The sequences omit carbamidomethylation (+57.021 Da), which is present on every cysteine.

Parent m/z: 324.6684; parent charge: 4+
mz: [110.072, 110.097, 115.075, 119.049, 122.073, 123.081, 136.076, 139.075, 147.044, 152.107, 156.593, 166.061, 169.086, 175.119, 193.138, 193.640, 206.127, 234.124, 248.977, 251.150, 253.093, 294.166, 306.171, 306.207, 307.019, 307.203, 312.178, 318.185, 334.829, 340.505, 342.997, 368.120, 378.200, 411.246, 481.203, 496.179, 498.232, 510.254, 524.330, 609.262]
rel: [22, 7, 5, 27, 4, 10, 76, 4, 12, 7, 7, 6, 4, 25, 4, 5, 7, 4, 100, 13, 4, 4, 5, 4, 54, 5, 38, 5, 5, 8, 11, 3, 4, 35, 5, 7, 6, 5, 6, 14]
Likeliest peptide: YLHDN[Deamidated]QIVHR
Match confidence: about even
Lower-ranked matches: YLHDNQ[Deamidated]IVHR [about even]
These differ only in where the modification sits.
Observed mass: 1294.644 Da
Identified fragments (best match): H immonium = 110.072, Y immonium = 136.076, y2²⁺ = 156.593, y1 = 175.119, y3²⁺ = 206.127, LH internal = 251.150, HD internal = 253.093, y2-H2O = 294.166, y2 = 312.178, y5-NH3²⁺ = 318.185, y8³⁺ = 340.505, HDN[Deamidated] internal = 368.120, y9³⁺ = 378.200, y3 = 411.246, LHDN[Deamidated] internal = 481.203, HDN[Deamidated]Q internal = 496.179, y8²⁺ = 510.254, y4 = 524.330

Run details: Source organism: Homo sapiens. Conditions of this sample: tag: HA. The protease used was trypsin. Which fragmentation method? HCD.